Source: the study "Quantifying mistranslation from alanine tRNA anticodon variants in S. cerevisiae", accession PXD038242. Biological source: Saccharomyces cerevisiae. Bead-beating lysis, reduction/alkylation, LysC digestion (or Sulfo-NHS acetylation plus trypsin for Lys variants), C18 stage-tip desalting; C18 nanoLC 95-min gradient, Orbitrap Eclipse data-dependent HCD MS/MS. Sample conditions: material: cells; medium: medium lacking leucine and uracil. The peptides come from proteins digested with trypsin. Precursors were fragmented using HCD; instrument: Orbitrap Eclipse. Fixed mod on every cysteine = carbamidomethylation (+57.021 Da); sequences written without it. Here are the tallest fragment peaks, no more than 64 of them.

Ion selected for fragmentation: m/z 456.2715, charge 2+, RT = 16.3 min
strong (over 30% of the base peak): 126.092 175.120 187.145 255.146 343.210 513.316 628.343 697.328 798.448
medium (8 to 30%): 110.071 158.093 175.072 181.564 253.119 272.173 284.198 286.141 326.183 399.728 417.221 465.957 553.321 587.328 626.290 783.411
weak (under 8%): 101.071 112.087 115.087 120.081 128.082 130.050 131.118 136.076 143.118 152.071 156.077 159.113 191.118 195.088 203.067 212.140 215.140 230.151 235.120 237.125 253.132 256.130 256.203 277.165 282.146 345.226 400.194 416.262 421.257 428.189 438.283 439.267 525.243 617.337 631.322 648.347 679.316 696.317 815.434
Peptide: IK(ac)DK(ac)PAR
Estimated confidence: high, 85%
Also possible: something unlisted [very low, 15%]
Mods: acetylation on K2 and acetylation on K4
Formula: C40H70N12O12
Calculated monoisotopic mass: 910.5236 Da
Error: +5.3 ppm
Intensity explained: 52%
Bond coverage: 5 of 6
Species: Saccharomyces cerevisiae
Neutral mass: 910.528 Da
Order taken from the database: P5-A6
Peak labels: 175.120 y(1), 343.210 y(3), 513.316 y(4), 628.343 y(5), 798.448 y(6), 399.728 y(6)²⁺, 284.198 b(2), 158.093 y(1)-NH3, 326.183 y(3)-NH3, 256.203 a(2), 286.141 K(ac)D internal, 112.087 immonium R-NH3, 126.092 immonium K(ac)-NH3, 143.118 immonium K(ac)